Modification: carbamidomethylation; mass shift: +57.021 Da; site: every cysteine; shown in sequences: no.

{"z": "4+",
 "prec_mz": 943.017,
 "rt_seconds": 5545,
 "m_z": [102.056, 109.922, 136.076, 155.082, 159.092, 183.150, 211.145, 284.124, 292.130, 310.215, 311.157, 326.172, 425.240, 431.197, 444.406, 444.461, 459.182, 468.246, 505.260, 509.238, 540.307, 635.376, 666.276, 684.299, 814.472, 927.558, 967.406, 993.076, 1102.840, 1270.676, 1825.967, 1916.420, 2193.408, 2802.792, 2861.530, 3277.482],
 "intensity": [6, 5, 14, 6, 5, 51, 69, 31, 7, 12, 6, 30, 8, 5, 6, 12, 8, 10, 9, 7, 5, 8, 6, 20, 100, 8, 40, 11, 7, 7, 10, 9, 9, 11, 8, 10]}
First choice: TGGGGEPGAPGEIAPIVPLDPLSLELGYALIPLVDKDK
Posterior probability: 60%
Other possibilities: something else, probability 40%
Precursor neutral mass: 3768.039 Da
Assigned peaks:
y(7) 814.472
b(12) 967.406
internal-GEP 284.124
internal-PLD 326.172
b(9) 684.299
immonium Y 136.076
internal-PIV 310.215
y(37)-NH3++ 1825.967
internal-PGEIA 468.246
y(4) 505.260
y(8) 927.558
internal-VPLD 425.240
b(6) 459.182
internal-PIVPLD 635.376
internal-PGAPGE 509.238
internal-GYA 292.130
b(9)-H2O 666.276
immonium E 102.056
internal-PLSLE 540.307

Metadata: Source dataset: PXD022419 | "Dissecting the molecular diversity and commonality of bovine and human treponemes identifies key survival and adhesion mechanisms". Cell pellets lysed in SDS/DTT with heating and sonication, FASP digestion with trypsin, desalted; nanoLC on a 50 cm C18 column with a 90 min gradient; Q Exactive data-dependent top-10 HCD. The sample: material: cell pellet. The peptides come from proteins digested with trypsin. Measured on Q Exactive.